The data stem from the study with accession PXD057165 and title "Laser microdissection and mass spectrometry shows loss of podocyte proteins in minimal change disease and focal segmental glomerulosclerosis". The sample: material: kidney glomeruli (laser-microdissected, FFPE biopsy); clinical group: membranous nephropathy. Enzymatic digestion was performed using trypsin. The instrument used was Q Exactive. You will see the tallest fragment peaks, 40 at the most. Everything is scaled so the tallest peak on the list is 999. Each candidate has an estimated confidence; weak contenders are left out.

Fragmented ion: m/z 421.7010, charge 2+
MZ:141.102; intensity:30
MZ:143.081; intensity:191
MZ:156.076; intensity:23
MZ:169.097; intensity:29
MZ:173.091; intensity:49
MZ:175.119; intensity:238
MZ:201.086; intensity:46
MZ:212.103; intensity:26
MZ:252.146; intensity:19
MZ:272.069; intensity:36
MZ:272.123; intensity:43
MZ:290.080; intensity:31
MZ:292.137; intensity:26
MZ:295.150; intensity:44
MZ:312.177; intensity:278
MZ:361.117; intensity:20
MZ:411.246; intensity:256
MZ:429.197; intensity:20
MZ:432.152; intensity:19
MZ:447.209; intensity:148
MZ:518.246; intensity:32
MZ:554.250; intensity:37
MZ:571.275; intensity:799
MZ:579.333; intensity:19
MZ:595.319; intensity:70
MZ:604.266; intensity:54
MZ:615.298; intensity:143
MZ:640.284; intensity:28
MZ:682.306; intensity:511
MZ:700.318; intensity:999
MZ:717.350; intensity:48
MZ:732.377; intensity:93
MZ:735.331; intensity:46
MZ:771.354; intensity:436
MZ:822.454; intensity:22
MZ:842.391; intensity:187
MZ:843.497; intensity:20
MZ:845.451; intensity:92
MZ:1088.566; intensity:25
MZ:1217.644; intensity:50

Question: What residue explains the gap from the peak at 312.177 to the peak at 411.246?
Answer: The spacing of 99.069 matches valine (V), whose residue mass is 99.068.

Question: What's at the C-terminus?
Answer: R (arginine).

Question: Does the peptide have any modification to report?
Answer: Yes, as follows: carbamidomethylation on C4.

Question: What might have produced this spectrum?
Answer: AAEC[Carbamidomethyl]VHR (0.99)

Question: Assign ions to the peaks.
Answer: y1 at 175.119; y2 at 312.177; y3 at 411.246; y4 at 571.275; y5 at 700.318; y6 at 771.354; b2 at 143.081; b3 at 272.123; b4 at 432.152; y2-NH3 at 295.150; y4-NH3 at 554.250; y5-H2O at 682.306; p at 842.391; internal-AE-CO at 173.091; internal-AE at 201.086; internal-EC[Carbamidomethyl]-H2O at 272.069; internal-EC[Carbamidomethyl] at 290.080; internal-AEC[Carbamidomethyl] at 361.117

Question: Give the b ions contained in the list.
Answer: b2, b3 and b4.

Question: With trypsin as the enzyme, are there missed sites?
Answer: None were missed.

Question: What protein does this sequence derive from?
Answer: Nidogen-1 (NID1, P14543), residues 134 to 140.

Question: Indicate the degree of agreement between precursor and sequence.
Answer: The calculated m/z is 421.7005, so the error is +1.2 ppm.